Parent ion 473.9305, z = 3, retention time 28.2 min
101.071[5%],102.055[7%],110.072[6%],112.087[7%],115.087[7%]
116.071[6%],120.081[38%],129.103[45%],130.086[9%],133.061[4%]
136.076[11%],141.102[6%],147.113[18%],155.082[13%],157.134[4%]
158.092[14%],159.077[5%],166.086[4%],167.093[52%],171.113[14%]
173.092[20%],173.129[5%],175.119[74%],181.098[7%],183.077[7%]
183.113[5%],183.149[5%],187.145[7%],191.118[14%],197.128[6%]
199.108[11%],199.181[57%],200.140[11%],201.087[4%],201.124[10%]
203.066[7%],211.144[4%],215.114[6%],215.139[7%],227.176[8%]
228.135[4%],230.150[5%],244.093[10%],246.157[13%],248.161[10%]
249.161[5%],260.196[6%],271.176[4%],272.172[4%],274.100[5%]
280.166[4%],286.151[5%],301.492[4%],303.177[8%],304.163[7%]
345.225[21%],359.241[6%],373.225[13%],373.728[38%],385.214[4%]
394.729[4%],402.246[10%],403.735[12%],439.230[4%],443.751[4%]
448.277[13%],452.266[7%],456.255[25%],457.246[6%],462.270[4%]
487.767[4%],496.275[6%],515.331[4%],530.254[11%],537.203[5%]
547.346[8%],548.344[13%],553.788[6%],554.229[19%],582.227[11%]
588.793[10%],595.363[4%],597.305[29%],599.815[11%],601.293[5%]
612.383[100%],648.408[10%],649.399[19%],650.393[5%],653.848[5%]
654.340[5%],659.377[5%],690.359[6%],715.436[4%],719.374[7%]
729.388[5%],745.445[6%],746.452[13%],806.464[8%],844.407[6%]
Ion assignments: y5+ 612.383 | y1+ 175.119 | a2+ 199.181 | y10++ 597.305 | y1-NH3+ 158.092 | y6++ 403.735 | y10-NH3++ 588.793 | y3+ 402.246 | b2+ 227.176 | y6+ 806.464 | y2+ 303.177 | R-NH3 immonium 112.087 | H immonium 110.072 | y8++ 496.275 | y9++ 553.788 | y2-NH3+ 286.151 | y11++ 653.848 | Q immonium 101.071 | y8-NH3++ 487.767 | y4+ 515.331
Suggested sequence: ILSDANH[Carbamidomethyl]PLVQR (confidence 90%)
Modifications: carbamidomethylation on H7 | Elemental formula: C61H102N20O19 | Calculated monoisotopic mass: 1418.7630 Da | Species: Streptomyces peucetius | Observed mass: 1418.770 Da | Stretches of unproven order: A5-N6

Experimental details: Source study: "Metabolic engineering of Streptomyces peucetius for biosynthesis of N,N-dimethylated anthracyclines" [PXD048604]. Sample from Streptomyces peucetius subsp. caesius. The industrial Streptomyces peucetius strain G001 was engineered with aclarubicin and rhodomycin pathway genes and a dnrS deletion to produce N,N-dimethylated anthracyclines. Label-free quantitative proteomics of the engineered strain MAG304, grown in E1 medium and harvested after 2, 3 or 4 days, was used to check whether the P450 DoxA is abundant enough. Digested with trypsin. Spectra were recorded on Q Exactive HF using HCD fragmentation.